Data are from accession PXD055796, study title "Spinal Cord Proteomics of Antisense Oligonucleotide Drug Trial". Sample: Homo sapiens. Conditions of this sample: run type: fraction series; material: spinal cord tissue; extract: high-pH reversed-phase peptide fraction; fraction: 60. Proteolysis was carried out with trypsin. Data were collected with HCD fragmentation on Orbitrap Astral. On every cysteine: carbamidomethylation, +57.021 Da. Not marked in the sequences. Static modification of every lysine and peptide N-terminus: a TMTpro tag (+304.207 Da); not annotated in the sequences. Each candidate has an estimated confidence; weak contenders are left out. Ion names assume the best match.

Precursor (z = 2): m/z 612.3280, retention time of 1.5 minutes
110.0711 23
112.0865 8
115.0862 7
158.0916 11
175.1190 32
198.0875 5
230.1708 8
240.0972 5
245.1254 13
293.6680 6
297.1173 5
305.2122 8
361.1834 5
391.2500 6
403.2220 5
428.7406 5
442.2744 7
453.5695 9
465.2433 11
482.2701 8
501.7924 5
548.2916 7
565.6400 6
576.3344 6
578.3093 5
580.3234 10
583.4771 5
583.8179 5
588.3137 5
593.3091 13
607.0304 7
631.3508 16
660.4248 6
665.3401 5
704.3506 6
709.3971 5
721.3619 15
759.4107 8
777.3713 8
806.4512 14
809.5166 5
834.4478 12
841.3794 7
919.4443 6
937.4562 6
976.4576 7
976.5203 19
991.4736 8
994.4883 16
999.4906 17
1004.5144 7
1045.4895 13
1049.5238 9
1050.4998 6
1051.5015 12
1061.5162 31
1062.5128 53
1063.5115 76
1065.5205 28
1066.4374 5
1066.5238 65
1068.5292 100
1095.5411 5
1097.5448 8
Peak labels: 175.1190 y1 +R; 631.3508 y5; 759.4107 y6 +Q; 465.2433 b1 +C; 593.3091 b2 +Q; 721.3619 b3 +Q; 834.4478 b4 +L; 1049.5238 b6 +QS; 158.0916 y1-17; 245.1254 y2-17; 806.4512 a4; 112.0865 imm(R-17); 305.2122 whole tag
First choice: CQQLQSR 95%
PTMs: only the fixed ones
Elemental formula: C43[13C]7H87N15[15N]2O16S
Calculated monoisotopic mass: 1222.6413 Da
Share of listed intensity explained: 20%
Observed mass: 1222.641 Da
Termini: one end was not made by the enzyme
Order not shown by the fragments: Q5-S6